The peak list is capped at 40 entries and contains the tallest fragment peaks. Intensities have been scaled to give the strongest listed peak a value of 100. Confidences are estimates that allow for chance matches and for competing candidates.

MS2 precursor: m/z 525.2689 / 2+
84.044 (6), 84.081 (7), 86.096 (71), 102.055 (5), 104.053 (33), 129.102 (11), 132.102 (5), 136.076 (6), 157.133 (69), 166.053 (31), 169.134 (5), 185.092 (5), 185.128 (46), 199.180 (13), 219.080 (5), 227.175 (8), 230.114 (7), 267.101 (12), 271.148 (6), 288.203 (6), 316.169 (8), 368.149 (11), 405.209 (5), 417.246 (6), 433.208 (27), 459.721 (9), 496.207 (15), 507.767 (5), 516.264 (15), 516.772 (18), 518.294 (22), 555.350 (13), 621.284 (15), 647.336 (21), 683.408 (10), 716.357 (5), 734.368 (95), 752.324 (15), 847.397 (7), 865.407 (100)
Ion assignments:
132.102,y1 +I
288.203,y2 +R
417.246,y3 +E
518.294,y4 +T
647.336,y5 +E
734.368,y6 +S
865.407,y7 +M
433.208,y7(2+)
185.128,b2 +AL
316.169,b3 +M
459.721,b8(2+)
716.357,y6-18
847.397,y7-18
157.133,a2
516.264,precursor-18(2+)
219.080,internal MS
84.044,imm. E-18
86.096,imm. L/I
102.055,imm. E
104.053,imm. M
Rank 1: ALMSETERI (99%)
Chemical formula: C43H76N12O16S
Calculated monoisotopic mass: 1048.5223 Da
Precursor mass error: +0.9 ppm
Backbone bonds with an ion: 7 of 8
Protein match: Tyrosine-protein kinase JAK2 (JAK2, O60674)
Protein positions: 86-94
Taxon: Homo sapiens
Neutral mass: 1048.523 Da
Order taken from the database: A1-L2

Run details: Species of origin: Homo sapiens. Sample conditions: run type: fraction series; strain: SK-N-MC expressing HLA-A*02:01; material: cells; health: Ewing sarcoma; treatment: interferon gamma; dose: 100 IU/mL; time: 24 h; extract: HLA class I peptides (bb7.2 immunoprecipitation); fraction: 7. Was there a digestion step? No, the peptides were measured without protease treatment. Data were collected with HCD fragmentation on Orbitrap Fusion.